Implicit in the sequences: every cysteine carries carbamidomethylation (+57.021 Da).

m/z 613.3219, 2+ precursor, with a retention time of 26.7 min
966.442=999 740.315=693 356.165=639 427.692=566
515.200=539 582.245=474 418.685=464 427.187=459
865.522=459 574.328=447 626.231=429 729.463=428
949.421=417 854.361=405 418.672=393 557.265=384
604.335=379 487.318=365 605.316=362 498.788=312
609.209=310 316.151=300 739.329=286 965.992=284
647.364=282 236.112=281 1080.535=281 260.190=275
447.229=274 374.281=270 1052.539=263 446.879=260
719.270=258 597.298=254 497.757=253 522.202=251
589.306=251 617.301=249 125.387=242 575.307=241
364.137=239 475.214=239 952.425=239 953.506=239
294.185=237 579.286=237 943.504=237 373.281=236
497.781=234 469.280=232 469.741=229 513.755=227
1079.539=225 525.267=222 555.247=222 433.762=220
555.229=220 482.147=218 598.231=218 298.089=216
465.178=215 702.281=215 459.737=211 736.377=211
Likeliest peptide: CAEHQINLIK
P(correct): 99%
Molecular formula: C52H88N16O16S | Theoretical neutral mass: 1224.6285 Da | Precursor mass error: +0.6 ppm | Bonds covered: 7 of 9 | Source protein: Small ribosomal subunit protein eS12 (RPS12, P25398) | Position in protein: 69-78 | Observed mass: 1224.629 Da
Ion assignments: 966.44 b8; 427.19 b7++; 865.52 y7; 626.23 b5; 949.42 b8-NH3; 418.67 b7-NH3++; 487.32 y4; 609.21 b5-NH3; 739.33 b6; 1080.54 b9 13C; 475.21 b8-NH3++; 373.28 y3; 497.78 y8++; 1079.54 b9

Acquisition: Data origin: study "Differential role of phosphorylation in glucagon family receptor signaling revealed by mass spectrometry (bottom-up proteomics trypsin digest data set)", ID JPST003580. Material from Homo sapiens was analysed. Recorded for this sample: strain: FreeStyle 293-F; material: cells; treatment: glucagon (1-29); dose: 1 µM; time: 10 min. The sample was digested using trypsin.